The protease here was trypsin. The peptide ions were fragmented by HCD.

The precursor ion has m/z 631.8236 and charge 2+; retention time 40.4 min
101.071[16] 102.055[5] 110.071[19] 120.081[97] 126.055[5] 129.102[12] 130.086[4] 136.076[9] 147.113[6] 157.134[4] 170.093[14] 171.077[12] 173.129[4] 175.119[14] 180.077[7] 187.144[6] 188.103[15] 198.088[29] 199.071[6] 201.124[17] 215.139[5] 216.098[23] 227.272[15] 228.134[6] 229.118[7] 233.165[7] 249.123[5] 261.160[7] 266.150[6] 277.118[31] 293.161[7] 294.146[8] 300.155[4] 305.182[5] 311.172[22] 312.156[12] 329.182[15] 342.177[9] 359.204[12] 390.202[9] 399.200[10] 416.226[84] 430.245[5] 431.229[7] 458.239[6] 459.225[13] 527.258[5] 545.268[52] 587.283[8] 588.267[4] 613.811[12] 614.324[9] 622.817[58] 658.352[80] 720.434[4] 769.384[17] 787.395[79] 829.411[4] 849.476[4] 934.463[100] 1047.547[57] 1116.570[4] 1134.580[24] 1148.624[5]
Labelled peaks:
175.119  y_1 +R
359.204  y_3 +PS
416.226  y_4 +G
545.268  y_5 +E
658.352  y_6 +L
787.395  y_7 +E
934.463  y_8 +F
1047.547  y_9 +L
1134.580  y_10 +S
216.098  b_2 +QS
329.182  b_3 +L
342.177  y_3-17
399.200  y_4-17
527.258  y_5-18
769.384  y_7-18
1116.570  y_10-18
198.088  b_2-18
199.071  b_2-17
311.172  b_3-18
312.156  b_3-17
458.239  b_4-18
459.225  b_4-17
587.283  b_5-18
588.267  b_5-17
829.411  b_7-18
101.071  a_1
188.103  a_2
622.817  precursor-18^2+
173.129  int(SL-28)
201.124  int(SL)
233.165  int(LF-28)
249.123  int(FE-28)
261.160  int(LF)
277.118  int(FE)
300.155  int(LEG)
390.202  int(LFE)
102.055  immonium E
120.081  immonium F
Peptide call: QSLFELEGPSR
How sure: almost certain
PTMs: none
Mass error: +1.9 ppm